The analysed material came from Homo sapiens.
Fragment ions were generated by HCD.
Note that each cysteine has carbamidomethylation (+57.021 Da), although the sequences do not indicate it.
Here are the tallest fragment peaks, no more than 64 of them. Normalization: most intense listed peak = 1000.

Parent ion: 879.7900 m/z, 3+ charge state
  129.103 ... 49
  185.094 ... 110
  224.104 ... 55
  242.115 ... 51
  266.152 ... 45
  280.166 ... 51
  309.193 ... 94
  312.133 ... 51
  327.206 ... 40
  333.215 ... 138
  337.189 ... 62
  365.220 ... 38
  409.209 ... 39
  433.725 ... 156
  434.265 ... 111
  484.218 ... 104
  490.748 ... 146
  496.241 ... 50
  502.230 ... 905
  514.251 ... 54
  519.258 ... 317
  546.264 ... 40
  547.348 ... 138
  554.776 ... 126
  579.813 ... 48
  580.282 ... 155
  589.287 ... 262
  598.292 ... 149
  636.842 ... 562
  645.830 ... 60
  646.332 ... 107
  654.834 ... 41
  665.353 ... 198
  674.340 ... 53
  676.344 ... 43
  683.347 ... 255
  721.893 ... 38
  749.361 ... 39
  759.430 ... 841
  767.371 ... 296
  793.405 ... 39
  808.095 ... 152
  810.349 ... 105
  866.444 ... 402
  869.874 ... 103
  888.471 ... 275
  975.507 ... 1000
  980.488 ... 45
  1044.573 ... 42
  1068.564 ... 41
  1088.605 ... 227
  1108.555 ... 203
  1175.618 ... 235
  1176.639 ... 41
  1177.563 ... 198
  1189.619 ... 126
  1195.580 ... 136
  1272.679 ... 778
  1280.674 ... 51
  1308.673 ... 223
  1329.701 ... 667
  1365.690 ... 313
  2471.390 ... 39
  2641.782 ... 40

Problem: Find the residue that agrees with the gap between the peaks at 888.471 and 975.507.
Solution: With a residue mass of 87.032, serine (S) matches the gap of 87.036.

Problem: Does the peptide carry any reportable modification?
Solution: Yes - acetylation on the N-terminus.

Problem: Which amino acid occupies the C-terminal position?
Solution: K (lysine).

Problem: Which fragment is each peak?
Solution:
- y3, 333.215
- y4, 434.265
- y5, 547.348
- y7, 759.430
- y8, 888.471
- y9, 975.507
- y11, 1175.618
- y12, 1272.679
- y12(2+), 636.842
- y13, 1329.701
- y13(2+), 665.353
- y14(2+), 721.893
- y22(2+), 1068.564
- b4, 502.230
- b7, 767.371
- b8, 866.444
- b8(2+), 433.725
- b9, 980.488
- b9(2+), 490.748
- b10(2+), 519.258
- b11, 1108.555
- b11(2+), 554.776
- b12, 1195.580
- b12(2+), 598.292
- b13, 1308.673
- b13(2+), 654.834
- b14, 1365.690
- b14(2+), 683.347
- y1-18, 129.103
- b4-18, 484.218
- b7-18, 749.361
- b11-17(2+), 546.264
- b12-18, 1177.563
- b12-18(2+), 589.287
- b13-18(2+), 645.830
- b14-18(2+), 674.340
- a13, 1280.674
- int. PS, 185.094
- int. GPS-18, 224.104
- int. GPS, 242.115
- int. PPA, 266.152
- int. PPAV, 365.220
- int. PSISE, 514.251

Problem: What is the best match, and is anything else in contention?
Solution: [Acetyl]-SRTDPPAVNGASLGPSISEPDLTSVK
Confidence in the match: confident

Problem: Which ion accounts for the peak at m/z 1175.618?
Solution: m/z 1175.618 is identified as y11, representing the last 11 residues (SISEPDLTSVK), charge 1+.

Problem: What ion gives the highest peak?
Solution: m/z 975.507 is assigned as y9, that is, the last 9 residues (SEPDLTSVK), charge 1+.